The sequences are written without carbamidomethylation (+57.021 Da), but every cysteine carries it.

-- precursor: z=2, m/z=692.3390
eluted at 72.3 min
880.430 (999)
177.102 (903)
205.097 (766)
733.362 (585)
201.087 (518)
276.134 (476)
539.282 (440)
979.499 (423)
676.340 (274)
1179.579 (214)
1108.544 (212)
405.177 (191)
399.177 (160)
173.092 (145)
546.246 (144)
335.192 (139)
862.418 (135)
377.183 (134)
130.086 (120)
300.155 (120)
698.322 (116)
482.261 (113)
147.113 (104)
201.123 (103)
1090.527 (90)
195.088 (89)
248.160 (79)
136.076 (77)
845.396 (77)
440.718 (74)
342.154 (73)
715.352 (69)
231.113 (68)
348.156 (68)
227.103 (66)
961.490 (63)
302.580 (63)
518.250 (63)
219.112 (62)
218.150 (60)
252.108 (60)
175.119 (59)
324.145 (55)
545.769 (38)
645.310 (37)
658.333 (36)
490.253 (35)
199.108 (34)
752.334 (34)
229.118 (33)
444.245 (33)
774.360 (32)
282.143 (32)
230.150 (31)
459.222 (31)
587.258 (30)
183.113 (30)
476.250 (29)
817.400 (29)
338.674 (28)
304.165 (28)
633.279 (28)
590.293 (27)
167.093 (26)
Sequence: GFAEVFGHGFSTK (0.99)
Mods: none; Chemical formula: C65H90N16O18; Calculated monoisotopic mass: 1382.6619 Da; Bonds covered: 11 of 12; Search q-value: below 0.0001; Source protein: Uncharacterized protein (KK1_021003, A0A151UBP9); Taxon: Cajanus cajan; Neutral mass: 1382.663 Da
Assigned peaks:
y1-NH3	130.086
y1	147.113
internal GH-CO	167.093
internal AE-CO	173.092
a2	177.102
internal GH	195.088
internal AE	201.087
internal EV-CO	201.123
b2	205.097
internal FA	219.112
internal EV	229.118
y2-H2O	230.150
y2	248.160
internal GHG	252.108
b3	276.134
internal AEV-H2O	282.143
internal AEV	300.155
internal VFG	304.165
y3	335.192
y6^2+	338.674
internal FGH	342.154
internal FAE	348.156
a4	377.183
internal FGHG	399.177
b4	405.177
y8^2+	440.718
y4	482.261
y9^2+	490.253
y5	539.282
y10-H2O^2+	545.769
y11^2+	590.293
y6-H2O	658.333
y6	676.340
y7-H2O	715.352
y7	733.362
a8	817.400
b8	845.396
y8-H2O	862.418
y8	880.430
y9-H2O	961.490
y9	979.499
y10-H2O	1090.527
y10	1108.544
y11	1179.579

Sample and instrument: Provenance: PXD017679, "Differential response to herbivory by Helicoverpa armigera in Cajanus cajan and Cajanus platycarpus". The biological source of the sample is Cajanus cajan. The sample: material: leaf. Protein digestion was performed with trypsin. What were the spectra measured on? Q Exactive HF.